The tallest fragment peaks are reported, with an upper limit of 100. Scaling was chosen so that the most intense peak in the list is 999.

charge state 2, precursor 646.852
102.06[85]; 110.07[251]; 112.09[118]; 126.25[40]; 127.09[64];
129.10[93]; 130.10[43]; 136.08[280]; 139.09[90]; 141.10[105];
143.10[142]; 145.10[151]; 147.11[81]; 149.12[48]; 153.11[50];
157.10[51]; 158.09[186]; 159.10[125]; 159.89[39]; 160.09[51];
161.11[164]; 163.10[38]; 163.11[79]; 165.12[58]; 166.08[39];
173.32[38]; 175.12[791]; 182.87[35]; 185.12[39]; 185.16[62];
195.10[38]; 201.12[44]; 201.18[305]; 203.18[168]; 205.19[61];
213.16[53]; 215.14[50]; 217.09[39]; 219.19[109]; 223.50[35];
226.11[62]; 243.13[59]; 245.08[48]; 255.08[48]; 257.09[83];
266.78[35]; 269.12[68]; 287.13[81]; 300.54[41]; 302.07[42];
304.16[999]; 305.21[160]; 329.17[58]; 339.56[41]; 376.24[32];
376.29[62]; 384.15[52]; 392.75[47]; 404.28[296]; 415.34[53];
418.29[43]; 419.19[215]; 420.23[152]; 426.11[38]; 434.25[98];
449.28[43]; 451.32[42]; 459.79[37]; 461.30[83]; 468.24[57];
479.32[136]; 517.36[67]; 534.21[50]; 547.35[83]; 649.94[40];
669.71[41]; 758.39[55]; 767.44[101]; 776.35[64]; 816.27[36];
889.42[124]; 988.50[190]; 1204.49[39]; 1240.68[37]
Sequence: [iTRAQ8plex]-VIEIDDER - 0.99
Mods: an iTRAQ 8-plex tag on the N-terminus | Share of listed intensity explained: 38% | Bonds covered: 6 of 7 | Neutral mass: 1291.689 Da | Order taken from the database: E3-I4
Peak labels: 175.12 -> y1, 304.16 -> y2, 419.19 -> y3, 534.21 -> y4, 776.35 -> y6, 889.42 -> y7, 404.28 -> b1, 517.36 -> b2, 158.09 -> y1-NH3, 287.13 -> y2-NH3, 376.29 -> a1, 102.06 -> immonium E, 112.09 -> immonium R-NH3, 305.21 -> intact tag

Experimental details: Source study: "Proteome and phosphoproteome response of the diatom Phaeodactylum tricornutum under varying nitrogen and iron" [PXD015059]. Organism(s): Phaeodactylum tricornutum. Sample details: material: cells; fraction: fraction 2. The experiment used LTQ Orbitrap Velos as its mass spectrometer.